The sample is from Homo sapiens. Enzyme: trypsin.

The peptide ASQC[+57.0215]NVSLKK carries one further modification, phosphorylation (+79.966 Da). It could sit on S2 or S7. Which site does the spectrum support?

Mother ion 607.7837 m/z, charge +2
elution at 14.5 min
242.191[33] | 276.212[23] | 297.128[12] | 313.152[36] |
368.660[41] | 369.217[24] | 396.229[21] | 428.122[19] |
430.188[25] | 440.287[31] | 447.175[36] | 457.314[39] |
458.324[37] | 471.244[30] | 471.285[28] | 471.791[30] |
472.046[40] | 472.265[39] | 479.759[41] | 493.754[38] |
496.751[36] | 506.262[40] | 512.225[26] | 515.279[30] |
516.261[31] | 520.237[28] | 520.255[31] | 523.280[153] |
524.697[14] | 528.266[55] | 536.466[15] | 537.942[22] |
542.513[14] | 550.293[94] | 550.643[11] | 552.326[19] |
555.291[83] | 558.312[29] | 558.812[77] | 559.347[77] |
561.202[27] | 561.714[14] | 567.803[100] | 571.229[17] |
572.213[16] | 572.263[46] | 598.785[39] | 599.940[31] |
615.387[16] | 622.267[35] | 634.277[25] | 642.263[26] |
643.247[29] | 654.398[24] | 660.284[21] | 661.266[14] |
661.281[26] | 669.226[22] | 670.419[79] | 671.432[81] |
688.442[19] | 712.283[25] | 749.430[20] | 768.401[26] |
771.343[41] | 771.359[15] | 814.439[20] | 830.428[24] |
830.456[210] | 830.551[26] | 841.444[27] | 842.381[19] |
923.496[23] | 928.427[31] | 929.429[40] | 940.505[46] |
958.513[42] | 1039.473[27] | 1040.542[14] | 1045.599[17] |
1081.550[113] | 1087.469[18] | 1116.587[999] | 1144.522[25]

S7 is the site: ASQC[+57.0215]NVS[+79.9663]LKK. Modification at S7 explains y4 at 555.291, b5 at 561.202 and y7 at 928.427; modification at S2 does not.

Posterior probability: 0.99
Matched peaks: y7-H3PO4 at 830.456; y9-H3PO4++ at 523.280; y4 at 555.291; y6-H3PO4 at 670.419; y9++ at 572.263; y8-H3PO4 at 958.513; y8-H3PO4++ at 479.759; y4-H3PO4 at 457.314; precursor-H2O++ at 598.785; y7 at 928.427; b6-NH3 at 643.247; y8-NH3++ at 520.237; b5 at 561.202; y8-NH3 at 1039.473; b6-H2O at 642.263; y6 at 768.401; b6 at 660.284; b8-H3PO4 at 842.381